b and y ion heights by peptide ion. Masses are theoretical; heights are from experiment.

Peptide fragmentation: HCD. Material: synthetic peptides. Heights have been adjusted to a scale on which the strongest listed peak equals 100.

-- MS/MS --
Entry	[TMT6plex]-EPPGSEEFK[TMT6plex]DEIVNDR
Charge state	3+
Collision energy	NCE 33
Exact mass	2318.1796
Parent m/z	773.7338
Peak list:
175.119 = 52.0 "y1"
359.213 = 100.0 "b1"
456.266 = 8.0 "b2"
503.257 = 4.0 "y4"
609.338 = 4.0 "y8 2+"
616.341 = 8.0 "y5"
682.872 = 16.0 "y9 2+"
730.395 = 8.0 "b9 2+"
745.384 = 24.0 "y6"
747.393 = 12.0 "y10 2+"
787.909 = 20.0 "b10 2+"
826.414 = 4.0 "b6"
852.430 = 12.0 "b11 2+"
860.411 = 4.0 "y7"
883.942 = 8.0 "y13 2+"
908.972 = 8.0 "b12 2+"
932.468 = 16.0 "y14 2+"
958.506 = 4.0 "b13 2+"
980.994 = 68.0 "y15 2+"
1073.041 = 16.0 "b15 2+"

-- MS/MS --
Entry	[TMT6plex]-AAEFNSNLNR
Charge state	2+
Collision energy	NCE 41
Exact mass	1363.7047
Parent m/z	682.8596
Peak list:
175.119 = 92.0 "y1"
289.162 = 11.0 "y2"
301.207 = 58.0 "b1"
372.244 = 45.0 "b2"
402.246 = 11.0 "y3"
501.287 = 100.0 "b3"
516.289 = 10.0 "y4"
603.321 = 20.0 "y5"
648.355 = 48.0 "b4"
717.364 = 11.0 "y6"
762.398 = 44.0 "b5"
849.430 = 24.0 "b6"
864.432 = 27.0 "y7"
963.473 = 35.0 "b7"
993.475 = 10.0 "y8"
1064.512 = 18.0 "y9"
1076.557 = 3.0 "b8"

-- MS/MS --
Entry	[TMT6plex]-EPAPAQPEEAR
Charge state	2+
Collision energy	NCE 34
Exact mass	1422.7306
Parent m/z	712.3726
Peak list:
175.119 = 11.0 "y1"
246.156 = 28.0 "y2"
359.213 = 100.0 "b1"
375.199 = 9.0 "y3"
449.225 = 7.0 "y8 2+"
456.266 = 3.0 "b2"
527.303 = 17.0 "b3"
533.270 = 5.0 "y10 2+"
601.294 = 9.0 "y5"
695.393 = 5.0 "b5"
729.353 = 2.0 "y6"
823.451 = 16.0 "b6"
897.442 = 12.0 "y8"
968.480 = 2.0 "y9"
1049.547 = 3.0 "b8"
1065.532 = 49.0 "y10"
1178.589 = 5.0 "b9"
1249.626 = 2.0 "b10"

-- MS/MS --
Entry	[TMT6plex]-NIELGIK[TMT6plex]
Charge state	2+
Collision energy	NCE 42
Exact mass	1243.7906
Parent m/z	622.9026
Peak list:
344.213 = 100.0 "b1"
376.276 = 74.0 "y1"
457.297 = 36.0 "b2"
489.360 = 22.0 "y2"
546.381 = 64.0 "y3"
586.340 = 99.0 "b3"
659.465 = 41.0 "y4"
699.424 = 33.0 "b4"
756.445 = 49.0 "b5"
788.508 = 35.0 "y5"
869.529 = 15.0 "b6"
901.592 = 14.0 "y6"

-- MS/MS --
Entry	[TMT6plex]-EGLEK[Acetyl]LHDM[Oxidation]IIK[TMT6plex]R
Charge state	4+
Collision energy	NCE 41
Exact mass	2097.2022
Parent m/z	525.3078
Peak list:
175.119 = 54.0 "y1"
266.692 = 3.0 "y2 2+"
323.234 = 5.0 "y3 2+"
359.213 = 25.0 "b1"
379.776 = 14.0 "y4 2+"
386.560 = 14.0 "y7 3+"
414.737 = 6.0 "b5 2+"
416.234 = 69.0 "b2"
453.294 = 11.0 "y5 2+"
510.807 = 14.0 "y6 2+"
529.318 = 75.0 "b3"
532.377 = 4.0 "y2"
539.808 = 10.0 "b7 2+"
579.337 = 29.0 "y7 2+"
597.322 = 36.0 "b8 2+"
635.879 = 11.0 "y8 2+"
645.461 = 5.0 "y3"
658.361 = 100.0 "b4"
670.840 = 7.0 "b9 2+"
758.545 = 2.0 "y4"
785.453 = 2.0 "y10 2+"
828.466 = 70.0 "b5"
870.506 = 2.0 "y12 2+"
941.551 = 26.0 "b6"